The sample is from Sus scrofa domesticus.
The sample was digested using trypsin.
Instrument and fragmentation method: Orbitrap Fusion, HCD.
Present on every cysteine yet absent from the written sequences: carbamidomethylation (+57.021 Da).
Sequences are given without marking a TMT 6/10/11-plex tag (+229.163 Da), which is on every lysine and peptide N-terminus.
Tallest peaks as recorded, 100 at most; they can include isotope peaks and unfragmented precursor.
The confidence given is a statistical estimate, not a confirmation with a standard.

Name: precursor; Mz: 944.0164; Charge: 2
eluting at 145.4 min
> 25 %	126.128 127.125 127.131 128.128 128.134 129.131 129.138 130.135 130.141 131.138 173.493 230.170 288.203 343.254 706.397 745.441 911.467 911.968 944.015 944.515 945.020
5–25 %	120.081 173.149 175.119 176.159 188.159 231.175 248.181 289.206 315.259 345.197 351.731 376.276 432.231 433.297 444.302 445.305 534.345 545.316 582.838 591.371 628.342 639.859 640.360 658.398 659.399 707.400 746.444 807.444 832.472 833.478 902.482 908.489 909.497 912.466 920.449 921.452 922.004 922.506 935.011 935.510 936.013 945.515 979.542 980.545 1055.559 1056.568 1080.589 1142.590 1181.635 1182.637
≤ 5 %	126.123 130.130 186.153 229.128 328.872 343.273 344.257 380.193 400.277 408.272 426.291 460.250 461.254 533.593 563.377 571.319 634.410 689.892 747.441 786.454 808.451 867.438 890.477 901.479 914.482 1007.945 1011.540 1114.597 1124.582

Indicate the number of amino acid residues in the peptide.
Residue count: 13.

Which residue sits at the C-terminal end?
Lysine, K.

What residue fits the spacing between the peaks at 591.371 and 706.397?
A difference of 115.026 is observed; it matches aspartate (D), residue mass 115.027.

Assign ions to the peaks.
120.081 immonium F; 126.123 tag reporter; 126.128 tag reporter; 127.125 tag reporter; 127.131 tag reporter; 128.128 tag reporter; 128.134 tag reporter; 129.131 tag reporter; 129.138 tag reporter; 130.130 tag reporter; 130.135 tag reporter; 130.141 tag reporter; 131.138 tag reporter; 230.170 cleaved tag; 231.175 cleaved tag M+1; 315.259 a1; 343.254 b1; 344.257 b1 M+1; 376.276 y1; 426.291 b2-H2O; 433.297 y2; 444.302 b2; 445.305 b2 M+1; 534.345 y3; 563.377 a3; 591.371 b3; 706.397 b4; 707.400 b4 M+1; 745.441 y5; 746.444 y5 M+1; 747.441 y5 M+2; 807.444 b5; 808.451 b5 M+1; 832.472 y6; 833.478 y6 M+1; 890.477 b6-H2O; 908.489 b6; 909.497 b6 M+1; 935.011 precursor-H2O^2; 935.510 precursor-NH3^2; 936.013 precursor-NH3^2 M+1; 944.015 precursor^2; 944.515 precursor^2 M+1; 945.020 precursor^2 M+2; 945.515 precursor^2 M+3; 979.542 y7; 980.545 y7 M+1; 1055.559 b7; 1056.568 b7 M+1; 1080.589 y8; 1114.597 a8; 1124.582 b8-H2O; 1142.590 b8; 1181.635 y9; 1182.637 y9 M+1

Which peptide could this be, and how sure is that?
1. LTFDTTFSPNTGK [0.99]
Probable second peptide in the scan: DSLLQDGEFTM(+15.99)DLR, charge 2, m/z 942.96; its peaks: 175.119 y1; 288.203 y2; 432.231 b2; 545.316 b3; 658.398 b4; 786.454 b5; 901.479 b6